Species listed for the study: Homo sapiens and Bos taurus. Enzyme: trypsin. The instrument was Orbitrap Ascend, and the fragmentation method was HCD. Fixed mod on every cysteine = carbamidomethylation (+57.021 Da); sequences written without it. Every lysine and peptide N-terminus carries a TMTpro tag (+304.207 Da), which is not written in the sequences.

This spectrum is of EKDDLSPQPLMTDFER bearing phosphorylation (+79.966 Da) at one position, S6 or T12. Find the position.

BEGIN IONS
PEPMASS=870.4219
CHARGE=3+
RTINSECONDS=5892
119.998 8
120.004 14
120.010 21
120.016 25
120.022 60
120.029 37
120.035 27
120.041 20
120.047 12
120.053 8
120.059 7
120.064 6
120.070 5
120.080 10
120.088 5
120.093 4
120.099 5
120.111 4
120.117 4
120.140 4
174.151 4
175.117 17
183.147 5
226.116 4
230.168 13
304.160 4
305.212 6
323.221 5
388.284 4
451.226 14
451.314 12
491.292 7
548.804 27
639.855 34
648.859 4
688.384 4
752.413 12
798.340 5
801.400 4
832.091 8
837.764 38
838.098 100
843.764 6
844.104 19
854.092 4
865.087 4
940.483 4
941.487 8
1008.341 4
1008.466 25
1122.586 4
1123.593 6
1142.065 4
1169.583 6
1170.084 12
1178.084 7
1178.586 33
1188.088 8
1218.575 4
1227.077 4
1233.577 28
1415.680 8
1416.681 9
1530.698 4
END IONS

S6 is the modified position, so the peptide reads EKDDLS[+79.9663]PQPLMTDFER. There is a fit between y6 at 798.340, y8 at 1008.466 and y10 at 1233.577 and S6, and none between y6 at 798.340, y8 at 1008.466 and y10 at 1233.577 and T12.

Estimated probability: 99%
Interpreted peaks: y1 = 175.117; y2 = 304.160; y3 = 451.226; y3²⁺ = 226.116; y6 = 798.340; y8 = 1008.466; y10 = 1233.577; b3²⁺ = 491.292; b4²⁺ = 548.804; b8²⁺ = 801.400; y12-H3PO4 = 1415.680; y13-H3PO4 = 1530.698; b6-H3PO4²⁺ = 639.855; b7-H3PO4²⁺ = 688.384; b8-H3PO4²⁺ = 752.413; prec-H3PO4³⁺ = 837.764; imm. F = 120.080; cleaved tag = 305.212; prec-H3PO4³⁺+i = 838.098; y12-H3PO4+i = 1416.681